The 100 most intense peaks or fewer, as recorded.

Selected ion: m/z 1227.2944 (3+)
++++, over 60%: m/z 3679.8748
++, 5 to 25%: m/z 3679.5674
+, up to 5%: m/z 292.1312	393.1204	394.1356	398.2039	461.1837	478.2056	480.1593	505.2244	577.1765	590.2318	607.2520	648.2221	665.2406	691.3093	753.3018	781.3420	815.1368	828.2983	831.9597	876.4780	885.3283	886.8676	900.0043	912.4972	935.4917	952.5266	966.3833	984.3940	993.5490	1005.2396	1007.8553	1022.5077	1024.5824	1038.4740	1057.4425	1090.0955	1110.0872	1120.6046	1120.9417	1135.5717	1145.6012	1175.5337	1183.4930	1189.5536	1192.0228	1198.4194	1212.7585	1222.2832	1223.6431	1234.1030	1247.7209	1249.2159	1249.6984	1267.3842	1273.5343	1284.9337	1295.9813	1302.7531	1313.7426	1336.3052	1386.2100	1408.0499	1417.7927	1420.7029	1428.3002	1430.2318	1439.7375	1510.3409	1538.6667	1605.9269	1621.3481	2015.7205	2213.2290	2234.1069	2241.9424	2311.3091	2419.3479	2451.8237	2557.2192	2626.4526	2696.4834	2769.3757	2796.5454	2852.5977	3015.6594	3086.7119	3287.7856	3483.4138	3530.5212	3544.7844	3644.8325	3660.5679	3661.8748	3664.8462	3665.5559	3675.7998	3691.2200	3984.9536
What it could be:
- C(+119.00)VASNAYGVAQSVVNLSVHGPPTVSVLPEGPVWVK - weak
Neutral mass: 3678.861 Da
Matched peaks:
292.1312 int. AYG
393.1204 b3
480.1593 b4
577.1765 b5-NH3
648.2221 b6-NH3
665.2406 b6
828.2983 b7
885.3283 b8
900.0043 y17^2
966.3833 b9-H2O
984.3940 b9
1024.5824 y9
1038.4740 b20^2
1183.4930 b11
1249.2159 y24^2
1417.7927 y28-H2O^2
2311.3091 y22
2557.2192 b25
2696.4834 y26
2769.3757 b27
2852.5977 y28
3015.6594 y29
3086.7119 y30
3287.7856 y32
3679.8748 parent

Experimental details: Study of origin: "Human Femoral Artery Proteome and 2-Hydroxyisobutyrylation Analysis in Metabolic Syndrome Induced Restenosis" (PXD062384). The sample was sourced from Homo sapiens. Digest: trypsin. Measurements were performed with timsTOF Pro as the instrument. Fragments with a clear isotope pattern were recalculated as singly charged ions.